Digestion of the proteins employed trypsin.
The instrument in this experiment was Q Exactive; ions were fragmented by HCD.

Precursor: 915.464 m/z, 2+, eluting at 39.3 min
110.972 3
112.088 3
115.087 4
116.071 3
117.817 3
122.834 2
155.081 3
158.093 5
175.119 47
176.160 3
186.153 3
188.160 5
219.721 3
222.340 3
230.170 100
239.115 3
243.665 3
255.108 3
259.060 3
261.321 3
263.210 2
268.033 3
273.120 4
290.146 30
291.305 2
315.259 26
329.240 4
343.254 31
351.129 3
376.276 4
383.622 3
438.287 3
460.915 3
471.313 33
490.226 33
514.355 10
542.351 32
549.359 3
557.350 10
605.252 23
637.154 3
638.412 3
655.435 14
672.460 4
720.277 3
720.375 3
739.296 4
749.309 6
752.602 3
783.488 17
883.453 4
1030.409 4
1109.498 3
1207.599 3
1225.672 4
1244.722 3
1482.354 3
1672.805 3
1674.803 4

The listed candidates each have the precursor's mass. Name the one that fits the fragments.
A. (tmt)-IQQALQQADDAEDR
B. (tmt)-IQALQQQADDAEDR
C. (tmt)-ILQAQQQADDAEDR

(tmt)-IQALQQQADDAEDR, listed as B. Matched ions (b and y): 9 for A, 11 for B and 9 for C.

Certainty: near certain
Fragment annotation:
m/z 112.088: immonium R-17
m/z 158.093: y1-17
m/z 175.119: y1
m/z 230.170: tag ion
m/z 273.120: y2-17
m/z 290.146: y2
m/z 315.259: a1
m/z 343.254: b1
m/z 471.313: b2
m/z 490.226: y4
m/z 514.355: a3
m/z 542.351: b3
m/z 605.252: y5
m/z 638.412: b4-17
m/z 655.435: b4
m/z 720.277: y6
m/z 783.488: b5
m/z 1030.409: y9-17
m/z 1225.672: b9